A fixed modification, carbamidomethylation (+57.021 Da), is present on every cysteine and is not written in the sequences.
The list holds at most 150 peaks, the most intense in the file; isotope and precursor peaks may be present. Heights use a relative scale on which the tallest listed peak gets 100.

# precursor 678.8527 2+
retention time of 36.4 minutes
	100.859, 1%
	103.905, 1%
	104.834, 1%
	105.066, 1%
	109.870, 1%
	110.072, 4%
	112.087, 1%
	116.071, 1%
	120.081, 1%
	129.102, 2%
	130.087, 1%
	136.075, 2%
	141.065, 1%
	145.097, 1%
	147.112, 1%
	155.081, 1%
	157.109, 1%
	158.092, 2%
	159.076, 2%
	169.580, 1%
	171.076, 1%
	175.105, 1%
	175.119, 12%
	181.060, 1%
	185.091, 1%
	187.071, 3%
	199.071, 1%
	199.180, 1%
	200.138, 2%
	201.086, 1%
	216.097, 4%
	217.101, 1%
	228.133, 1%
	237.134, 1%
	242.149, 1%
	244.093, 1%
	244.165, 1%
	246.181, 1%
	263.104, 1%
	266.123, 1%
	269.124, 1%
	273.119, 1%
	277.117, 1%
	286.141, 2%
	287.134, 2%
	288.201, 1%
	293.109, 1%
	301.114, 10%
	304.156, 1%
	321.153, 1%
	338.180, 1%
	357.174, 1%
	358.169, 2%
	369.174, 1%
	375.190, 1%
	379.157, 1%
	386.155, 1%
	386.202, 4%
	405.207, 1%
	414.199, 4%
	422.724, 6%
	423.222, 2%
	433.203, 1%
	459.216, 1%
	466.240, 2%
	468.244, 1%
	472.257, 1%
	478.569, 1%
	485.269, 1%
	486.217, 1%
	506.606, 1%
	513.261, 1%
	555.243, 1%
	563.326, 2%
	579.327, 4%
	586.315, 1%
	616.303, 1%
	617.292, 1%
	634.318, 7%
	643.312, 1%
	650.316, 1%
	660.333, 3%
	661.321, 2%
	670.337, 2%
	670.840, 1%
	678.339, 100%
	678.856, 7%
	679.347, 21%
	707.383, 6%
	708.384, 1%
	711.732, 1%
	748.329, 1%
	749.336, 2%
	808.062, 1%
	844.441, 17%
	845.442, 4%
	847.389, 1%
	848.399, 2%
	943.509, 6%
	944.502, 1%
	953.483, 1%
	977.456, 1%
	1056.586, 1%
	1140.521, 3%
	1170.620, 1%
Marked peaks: Imm-H 110.072 | Imm-R-NH3 112.087 | Imm-Y 136.075 | y1-H2O 157.109 | y1-NH3 158.092 | a2 159.076 | y1 175.119 | b2 187.071 | int. NL-CO 200.138 | int. EN-CO 216.097 | int. EN-CO M+1 217.101 | int. NL 228.133 | int. VH 237.134 | int. QI 242.149 | int. EN 244.093 | int. HQ 266.123 | a3 273.119 | b3 301.114 | y2-NH3 321.153 | y2 338.180 | int. ENL 357.174 | a4 386.202 | b4 414.199 | y6(2+) 422.724 | y6(2+) M+1 423.222 | y3 466.240 | y7(2+) 472.257 | a5 485.269 | b5 513.261 | y4 579.327 | b6 650.316 | p-NH3(2+) 670.337 | p-NH3(2+) M+1 670.840 | p(2+) 678.856 | y5 707.383 | y5 M+1 708.384 | y6 844.441 | y6 M+1 845.442 | y7 943.509 | y8 1056.586
Peptide: GENLVHQIQYR, probability 99%
PTMs: none
Molecular formula: C59H93N19O18
Monoisotopic mass: 1355.6946 Da
Intensity explained: 39%
Backbone bonds with an ion: 9 of 10
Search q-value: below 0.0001
Protein: Scavenger receptor cysteine-rich type 1 protein M130 (CD163, Q86VB7)
Position in protein: 1087-1097
Taxon: Homo sapiens
Precursor neutral mass: 1355.691 Da
Order not fixed by the main ion series: G1-E2

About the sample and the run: Organism(s): Homo sapiens. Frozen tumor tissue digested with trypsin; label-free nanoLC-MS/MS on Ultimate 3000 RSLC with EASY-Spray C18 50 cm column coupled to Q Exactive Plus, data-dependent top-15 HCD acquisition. The sample: material: tumor tissue; clinical group: papillary craniopharyngioma. Proteins were cut into peptides with trypsin. Mass spectrometer Q Exactive Plus, fragmentation HCD.